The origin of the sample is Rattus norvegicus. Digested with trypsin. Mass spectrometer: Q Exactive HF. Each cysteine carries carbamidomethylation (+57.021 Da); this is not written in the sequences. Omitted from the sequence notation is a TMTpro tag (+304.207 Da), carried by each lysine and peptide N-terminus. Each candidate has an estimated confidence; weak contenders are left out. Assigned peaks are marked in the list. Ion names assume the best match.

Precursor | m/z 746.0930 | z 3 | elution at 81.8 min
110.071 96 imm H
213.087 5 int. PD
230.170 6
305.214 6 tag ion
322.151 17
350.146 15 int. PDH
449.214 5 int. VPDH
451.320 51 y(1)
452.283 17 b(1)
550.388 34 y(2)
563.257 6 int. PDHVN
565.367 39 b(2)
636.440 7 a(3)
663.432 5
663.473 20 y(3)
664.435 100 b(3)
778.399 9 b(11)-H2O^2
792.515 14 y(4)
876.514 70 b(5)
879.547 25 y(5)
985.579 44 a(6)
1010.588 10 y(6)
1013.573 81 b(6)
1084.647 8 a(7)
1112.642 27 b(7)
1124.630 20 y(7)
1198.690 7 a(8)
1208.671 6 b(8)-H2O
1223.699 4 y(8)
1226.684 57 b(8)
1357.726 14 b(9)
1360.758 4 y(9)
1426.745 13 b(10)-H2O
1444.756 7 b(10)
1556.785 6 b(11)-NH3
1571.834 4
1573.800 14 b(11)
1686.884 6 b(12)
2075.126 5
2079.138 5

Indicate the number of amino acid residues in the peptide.
Length: 14 residues.

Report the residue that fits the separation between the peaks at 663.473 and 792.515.
The gap amounts to 129.042; the matching residue is glutamate (E) at residue mass 129.043.

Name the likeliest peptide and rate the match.
FLVPDHVNMSELVK (0.99)

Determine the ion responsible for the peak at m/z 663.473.
m/z 663.473 is due to y(3), that is, the last 3 residues (LVK), charge 1+.

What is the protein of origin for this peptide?
Microtubule-associated protein 1 light chain 3 alpha (Map1lc3a, Q6XVN8), residues 52 to 65.